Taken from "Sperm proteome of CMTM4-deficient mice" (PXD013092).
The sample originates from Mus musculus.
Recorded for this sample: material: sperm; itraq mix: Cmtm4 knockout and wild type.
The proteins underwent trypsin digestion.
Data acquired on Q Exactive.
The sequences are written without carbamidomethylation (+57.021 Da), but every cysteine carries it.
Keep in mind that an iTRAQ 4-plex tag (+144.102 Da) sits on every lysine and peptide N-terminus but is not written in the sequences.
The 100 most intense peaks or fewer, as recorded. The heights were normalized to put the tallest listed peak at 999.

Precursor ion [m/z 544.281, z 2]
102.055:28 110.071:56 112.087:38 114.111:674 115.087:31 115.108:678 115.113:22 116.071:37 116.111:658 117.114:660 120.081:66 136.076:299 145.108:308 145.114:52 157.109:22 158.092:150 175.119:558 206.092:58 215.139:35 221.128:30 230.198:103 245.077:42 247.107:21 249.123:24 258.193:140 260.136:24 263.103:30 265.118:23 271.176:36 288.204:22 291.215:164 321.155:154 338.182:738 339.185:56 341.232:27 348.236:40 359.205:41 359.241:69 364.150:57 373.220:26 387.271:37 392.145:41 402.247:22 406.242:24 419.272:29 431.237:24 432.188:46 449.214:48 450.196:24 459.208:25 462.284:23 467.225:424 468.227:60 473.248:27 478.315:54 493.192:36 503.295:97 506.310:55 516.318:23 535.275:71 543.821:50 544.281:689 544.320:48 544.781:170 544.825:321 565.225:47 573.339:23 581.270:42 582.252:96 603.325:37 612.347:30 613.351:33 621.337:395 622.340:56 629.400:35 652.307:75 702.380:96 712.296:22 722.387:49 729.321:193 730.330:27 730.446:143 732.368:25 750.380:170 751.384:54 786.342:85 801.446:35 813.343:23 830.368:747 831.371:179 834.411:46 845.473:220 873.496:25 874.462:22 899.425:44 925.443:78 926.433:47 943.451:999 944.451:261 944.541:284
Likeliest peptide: LTFDEYR
Conf.: very high
Other contenders: nothing close
PTMs: only the fixed ones
Explained intensity: 70%
Bond coverage: 6 of 6
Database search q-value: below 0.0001
From protein: Annexin A3 (Anxa3, O35639)
Residues: 211-217
Organism: Mus musculus
Ion assignments:
y1 175.119
y2 338.182
y3 467.225
y4 582.252
y5 729.321
y6 830.368
b1 258.193
b2 359.241
b3 506.310
b4 621.337
b5 750.380
y1-H2O 157.109
y1-NH3 158.092
y2-NH3 321.155
y3-H2O 449.214
y3-NH3 450.196
y4-NH3 565.225
y5-NH3 712.296
y6-NH3 813.343
b2-H2O 341.232
b4-H2O 603.325
b5-H2O 732.368
a1 230.198
a3 478.315
a5 722.387
prec-H2O++ 535.275
prec++ 544.281
TF-CO internal 221.128
DE internal 245.077
TF internal 249.123
FD internal 263.103
TFD internal 364.150
FDE internal 392.145
TFDE internal 493.192
imm(E) 102.055
imm(R-NH3) 112.087
imm(F) 120.081
imm(Y) 136.076
intact tag 145.108
reporter ion 114.111
reporter ion 115.108
reporter ion 115.113
reporter ion 116.111
reporter ion 117.114
y2 13C 339.185
y3 13C 468.227
prec++ 13C 544.781
b4 13C 622.340
y5 13C 730.330
b5 13C 751.384
y6 13C 831.371